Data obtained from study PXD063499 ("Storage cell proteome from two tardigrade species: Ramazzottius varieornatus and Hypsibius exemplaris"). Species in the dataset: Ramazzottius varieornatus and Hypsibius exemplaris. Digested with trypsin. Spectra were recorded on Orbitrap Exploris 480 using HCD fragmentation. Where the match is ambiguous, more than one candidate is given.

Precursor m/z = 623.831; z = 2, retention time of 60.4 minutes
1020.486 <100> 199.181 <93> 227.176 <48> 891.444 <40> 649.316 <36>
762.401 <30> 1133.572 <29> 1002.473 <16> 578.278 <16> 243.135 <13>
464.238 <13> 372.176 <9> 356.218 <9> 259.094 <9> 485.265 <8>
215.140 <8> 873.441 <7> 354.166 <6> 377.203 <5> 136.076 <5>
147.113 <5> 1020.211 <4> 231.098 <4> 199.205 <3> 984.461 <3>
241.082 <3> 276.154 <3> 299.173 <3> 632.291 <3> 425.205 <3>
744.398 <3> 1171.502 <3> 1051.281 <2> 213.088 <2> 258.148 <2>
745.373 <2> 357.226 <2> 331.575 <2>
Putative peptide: ILEELANSTEK
Posterior probability: 0.99
Molecular formula: C53H91N13O21 | Matched intensity: 95% | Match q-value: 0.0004 | Species: Hypsibius exemplaris | Observed mass: 1245.647 Da | Residues whose order the peaks leave open: none
Ions assigned:
1020.486  y9
199.181  a2
227.176  b2
891.444  y8
649.316  y6
762.401  y7
1133.572  y10
1002.473  y9-H2O
578.278  y5
243.135  internal-LE
464.238  y4
372.176  internal-LEE
356.218  b3
259.094  internal-EE
485.265  b4
215.140  internal-LE-CO
873.441  y8-H2O
354.166  internal-LEE-H2O
377.203  y3
147.113  y1
231.098  internal-TE
241.082  internal-EE-H2O
276.154  y2
299.173  internal-LAN
632.291  y6-NH3
744.398  y7-H2O
213.088  internal-TE-H2O
258.148  y2-H2O
745.373  y7-NH3